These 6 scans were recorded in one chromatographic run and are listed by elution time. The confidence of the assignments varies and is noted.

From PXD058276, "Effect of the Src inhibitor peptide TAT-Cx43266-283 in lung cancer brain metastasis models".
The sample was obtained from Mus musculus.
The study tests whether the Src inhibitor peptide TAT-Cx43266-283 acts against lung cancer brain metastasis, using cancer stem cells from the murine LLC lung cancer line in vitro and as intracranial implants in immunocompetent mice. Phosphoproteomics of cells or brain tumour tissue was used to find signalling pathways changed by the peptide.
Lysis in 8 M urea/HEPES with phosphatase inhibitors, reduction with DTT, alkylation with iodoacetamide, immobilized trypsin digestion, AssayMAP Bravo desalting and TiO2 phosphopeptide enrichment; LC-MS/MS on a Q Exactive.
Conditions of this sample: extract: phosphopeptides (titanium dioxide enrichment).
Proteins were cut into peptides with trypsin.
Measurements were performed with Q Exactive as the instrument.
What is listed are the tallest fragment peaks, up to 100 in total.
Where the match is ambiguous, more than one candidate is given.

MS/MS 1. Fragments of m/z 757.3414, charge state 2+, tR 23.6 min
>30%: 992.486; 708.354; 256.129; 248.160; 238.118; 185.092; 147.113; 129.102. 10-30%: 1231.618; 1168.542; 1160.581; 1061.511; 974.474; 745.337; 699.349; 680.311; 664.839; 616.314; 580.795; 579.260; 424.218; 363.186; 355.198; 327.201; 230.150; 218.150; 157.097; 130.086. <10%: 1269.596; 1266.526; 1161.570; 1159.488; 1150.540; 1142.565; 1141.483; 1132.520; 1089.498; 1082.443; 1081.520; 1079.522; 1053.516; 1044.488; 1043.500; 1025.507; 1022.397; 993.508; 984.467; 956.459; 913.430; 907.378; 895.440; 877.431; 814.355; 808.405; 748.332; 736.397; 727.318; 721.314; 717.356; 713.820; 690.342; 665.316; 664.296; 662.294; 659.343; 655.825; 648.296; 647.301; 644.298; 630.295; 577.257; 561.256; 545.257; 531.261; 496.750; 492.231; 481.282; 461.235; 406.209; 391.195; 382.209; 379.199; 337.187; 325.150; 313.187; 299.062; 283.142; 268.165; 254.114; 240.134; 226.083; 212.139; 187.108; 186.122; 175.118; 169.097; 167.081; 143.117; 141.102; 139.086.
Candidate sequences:
1. SPAVS(ph)PSKTSEDTK (confidence 99%)
Elemental formula: C59H101N16O28P
Error: -1.7 ppm
Residues whose order the peaks leave open: none
Annotation:
- y1-H2O, 129.102
- y1-NH3, 130.086
- PA-CO internal, 141.102
- y1, 147.113
- a2, 157.097
- b2-H2O, 167.081
- PA internal, 169.097
- b2, 185.092
- y2-H2O, 230.150
- b3-H2O, 238.118
- y2, 248.160
- b3, 256.129
- PAV internal, 268.165
- PSK internal, 313.187
- a4, 327.201
- b4-H2O, 337.187
- b4, 355.198
- y3, 363.186
- b5-H3PO4, 424.218
- y4, 492.231
- y9²⁺, 496.750
- y10-H3PO4²⁺, 531.261
- y5-H2O, 561.256
- y5, 579.260
- y11-H3PO4²⁺, 580.795
- y12-H3PO4²⁺, 616.314
- y6-H2O, 662.294
- y13-H3PO4²⁺, 664.839
- y6, 680.311
- prec-H3PO4²⁺, 708.354
- y13²⁺, 713.820
- b8-H3PO4, 736.397
- prec-H2O²⁺, 748.332
- y7, 808.405
- y8-H2O, 877.431
- y8, 895.440
- y9-H2O, 974.474
- y9, 992.486
- b11-H3PO4, 1053.516
- y10-H3PO4, 1061.511
- y10-H2O, 1141.483
- y10, 1159.488
- y11-H3PO4, 1160.581
- b12-H3PO4, 1168.542
- y12-H3PO4, 1231.618
- b12, 1266.526
- b13-H3PO4, 1269.596

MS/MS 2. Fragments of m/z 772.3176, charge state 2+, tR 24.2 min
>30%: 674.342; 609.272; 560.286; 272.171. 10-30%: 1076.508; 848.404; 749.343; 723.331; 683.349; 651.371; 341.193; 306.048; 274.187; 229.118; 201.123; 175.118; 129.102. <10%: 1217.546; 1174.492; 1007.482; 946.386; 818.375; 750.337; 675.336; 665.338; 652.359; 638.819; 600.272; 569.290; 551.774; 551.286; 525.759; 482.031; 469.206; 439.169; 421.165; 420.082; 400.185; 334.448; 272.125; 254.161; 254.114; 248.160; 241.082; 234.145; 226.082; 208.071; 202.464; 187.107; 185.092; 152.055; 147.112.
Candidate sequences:
1. VEPSSQS(ph)PGRS(ph)PR (confidence 90%)
Elemental formula: C56H96N20O27P2
Error: -1.5 ppm
Residues whose order the peaks leave open: V1-E2, P3-S7, P8-R10
Annotation:
- y1, 175.118
- PS internal, 185.092
- a2, 201.123
- b2, 229.118
- PSS-H2O internal, 254.114
- y2-H2O, 254.161
- PSS internal, 272.125
- y2, 272.171
- y3-H3PO4, 341.193
- PSSQ internal, 400.185
- y3, 439.169
- y11-H3PO4²⁺, 609.272
- y6-H3PO4, 651.371
- prec-H3PO4²⁺, 723.331
- y6, 749.343
- b10-H3PO4, 1007.482
- b11-H3PO4, 1174.492
- y11-H3PO4, 1217.546

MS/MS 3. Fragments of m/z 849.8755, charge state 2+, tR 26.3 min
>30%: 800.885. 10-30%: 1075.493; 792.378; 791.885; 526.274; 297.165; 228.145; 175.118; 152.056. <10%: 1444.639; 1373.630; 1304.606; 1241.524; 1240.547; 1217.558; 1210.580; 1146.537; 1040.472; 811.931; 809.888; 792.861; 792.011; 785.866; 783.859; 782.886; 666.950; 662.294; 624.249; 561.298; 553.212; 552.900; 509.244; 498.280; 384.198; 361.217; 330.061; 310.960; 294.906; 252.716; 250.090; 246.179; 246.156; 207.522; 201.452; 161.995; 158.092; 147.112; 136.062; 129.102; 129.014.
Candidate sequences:
1. RAS(ph)SAAPSGSGEAESVR (confidence 99%)
Elemental formula: C63H108N23O30P
Error: -0.3 ppm
Residues whose order the peaks leave open: R1-A2, S4-A5, P7-E12, A13-E14, S15-V16
Annotation:
- y1-NH3, 158.092
- y1, 175.118
- b2, 228.145
- b3-H3PO4, 297.165
- y3, 361.217
- b4-H3PO4, 384.198
- b6-H3PO4, 526.274
- b5, 553.212
- y5, 561.298
- b6, 624.249
- prec-H3PO4²⁺, 800.885
- b12-H3PO4, 1040.472
- y11, 1075.493
- y12, 1146.537
- b14-H3PO4, 1240.547
- y14, 1304.606
- y15-H3PO4, 1373.630

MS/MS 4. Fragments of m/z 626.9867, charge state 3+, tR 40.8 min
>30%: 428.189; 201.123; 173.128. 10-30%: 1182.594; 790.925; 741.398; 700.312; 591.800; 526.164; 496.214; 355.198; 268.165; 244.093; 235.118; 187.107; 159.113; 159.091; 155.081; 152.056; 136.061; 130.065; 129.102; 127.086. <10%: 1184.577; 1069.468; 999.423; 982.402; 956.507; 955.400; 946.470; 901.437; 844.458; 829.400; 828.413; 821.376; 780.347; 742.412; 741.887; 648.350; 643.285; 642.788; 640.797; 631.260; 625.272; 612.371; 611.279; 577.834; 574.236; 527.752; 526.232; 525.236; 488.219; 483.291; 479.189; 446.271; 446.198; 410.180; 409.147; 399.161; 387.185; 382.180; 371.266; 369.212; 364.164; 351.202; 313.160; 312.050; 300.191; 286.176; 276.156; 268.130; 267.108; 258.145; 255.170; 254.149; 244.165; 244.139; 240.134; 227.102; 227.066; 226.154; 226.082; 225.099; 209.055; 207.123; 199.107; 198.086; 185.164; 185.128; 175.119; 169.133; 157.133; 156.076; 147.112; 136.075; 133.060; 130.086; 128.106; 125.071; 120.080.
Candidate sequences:
1. SLVSVLPEKKPS(ph)EEEK (confidence 99%)
Elemental formula: C79H136N19O31P
Error: -0.2 ppm
Residues whose order the peaks leave open: S1-L2, S4-L6, P7-E8, K9-E14
Annotation:
- y1-H2O, 129.102
- y1-NH3, 130.086
- y1, 147.112
- a2, 173.128
- b2, 201.123
- y2-H2O, 258.145
- VSV-H2O internal, 268.165
- y2, 276.156
- VSV internal, 286.176
- b3, 300.191
- PEK internal, 355.198
- b4-H2O, 369.212
- y3-H2O, 387.185
- PEKK internal, 483.291
- y8²⁺, 527.752
- y10-H3PO4²⁺, 591.800
- y10²⁺, 640.797
- y11-H3PO4²⁺, 648.350
- y6-H3PO4, 700.312
- y13-H3PO4²⁺, 741.398
- y14-H3PO4²⁺, 790.925
- y7-H3PO4, 828.413
- y8-H3PO4, 956.507
- y10-H3PO4, 1182.594

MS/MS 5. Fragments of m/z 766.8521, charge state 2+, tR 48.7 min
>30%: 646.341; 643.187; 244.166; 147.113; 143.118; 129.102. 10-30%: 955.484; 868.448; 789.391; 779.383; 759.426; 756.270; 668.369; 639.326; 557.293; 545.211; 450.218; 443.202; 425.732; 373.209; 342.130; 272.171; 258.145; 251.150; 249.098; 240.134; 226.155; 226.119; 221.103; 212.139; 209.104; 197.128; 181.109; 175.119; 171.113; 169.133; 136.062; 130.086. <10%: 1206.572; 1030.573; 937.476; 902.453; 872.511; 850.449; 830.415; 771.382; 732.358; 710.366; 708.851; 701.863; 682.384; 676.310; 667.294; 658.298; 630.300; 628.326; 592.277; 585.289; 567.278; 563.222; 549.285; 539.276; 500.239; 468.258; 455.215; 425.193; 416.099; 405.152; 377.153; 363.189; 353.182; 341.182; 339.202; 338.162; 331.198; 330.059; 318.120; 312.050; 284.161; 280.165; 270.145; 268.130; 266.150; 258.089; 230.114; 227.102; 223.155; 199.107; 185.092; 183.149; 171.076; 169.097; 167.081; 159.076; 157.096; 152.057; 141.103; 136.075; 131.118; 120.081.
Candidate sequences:
1. (pyro)-QHS(ph)SGTLLPVSSEK (confidence 95%)
2. (pyro)-QHSS(ph)GTLLPVSSEK (confidence 5%)
Elemental formula: C62H102N17O26P
Error: -1.5 ppm
Residues whose order the peaks leave open: Q1-H2, G5-T6, S12-E13
Annotation for the leading candidate:
- y1-H2O, 129.102
- y1-NH3, 130.086
- y1, 147.113
- a2, 221.103
- b2, 249.098
- y2-H2O, 258.145
- PVS-H2O internal, 266.150
- PVS internal, 284.161
- b3-H3PO4, 318.120
- y3, 363.189
- b4-H3PO4, 405.152
- b3, 416.099
- y4, 450.218
- y5, 549.285
- b6-H3PO4, 563.222
- y6-H2O, 628.326
- b6-H2O, 643.187
- y6, 646.341
- b7-H3PO4, 676.310
- b7-H2O, 756.270
- y7, 759.426
- b8-H3PO4, 789.391
- y8, 872.511
- y10, 1030.573

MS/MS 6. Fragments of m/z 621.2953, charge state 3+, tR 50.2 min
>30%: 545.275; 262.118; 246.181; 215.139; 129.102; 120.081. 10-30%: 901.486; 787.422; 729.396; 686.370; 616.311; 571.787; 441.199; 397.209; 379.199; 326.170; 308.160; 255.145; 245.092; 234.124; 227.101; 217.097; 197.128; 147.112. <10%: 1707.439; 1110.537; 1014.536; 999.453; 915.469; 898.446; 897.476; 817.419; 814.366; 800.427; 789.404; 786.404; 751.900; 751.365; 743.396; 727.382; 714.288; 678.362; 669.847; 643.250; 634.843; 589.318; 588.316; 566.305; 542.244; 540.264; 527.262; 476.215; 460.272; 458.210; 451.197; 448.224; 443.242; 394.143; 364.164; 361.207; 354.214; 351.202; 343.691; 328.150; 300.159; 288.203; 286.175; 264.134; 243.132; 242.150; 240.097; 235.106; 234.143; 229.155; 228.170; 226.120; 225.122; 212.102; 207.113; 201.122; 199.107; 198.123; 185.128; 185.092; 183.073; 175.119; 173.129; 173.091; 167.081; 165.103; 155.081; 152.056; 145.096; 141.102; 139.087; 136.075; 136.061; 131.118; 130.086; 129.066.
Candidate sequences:
1. FNFSGS(ph)KVQTPEVDVK (confidence 80%)
2. FNFS(ph)GSKVQTPEVDVK (confidence 20%)
Annotation for the leading candidate:
- F immonium, 120.081
- y1-H2O, 129.102
- y1-NH3, 130.086
- y1, 147.112
- y2-H2O, 228.170
- y2-NH3, 229.155
- a2, 234.124
- b2-NH3, 245.092
- y2, 246.181
- b2, 262.118
- PEV-H2O internal, 308.160
- PEV internal, 326.170
- TPE internal, 328.150
- y6²⁺, 343.691
- y3, 361.207
- PEVD internal, 441.199
- y4-NH3, 443.242
- y4, 460.272
- PEVDV internal, 540.264
- y5, 589.318
- y12-H3PO4²⁺, 634.843
- y13-H3PO4²⁺, 678.362
- y6, 686.370
- y14-H3PO4²⁺, 751.900
- y7, 787.422
- y8-H2O, 897.476
- y8-NH3, 898.446
- y8, 915.469
- y9, 1014.536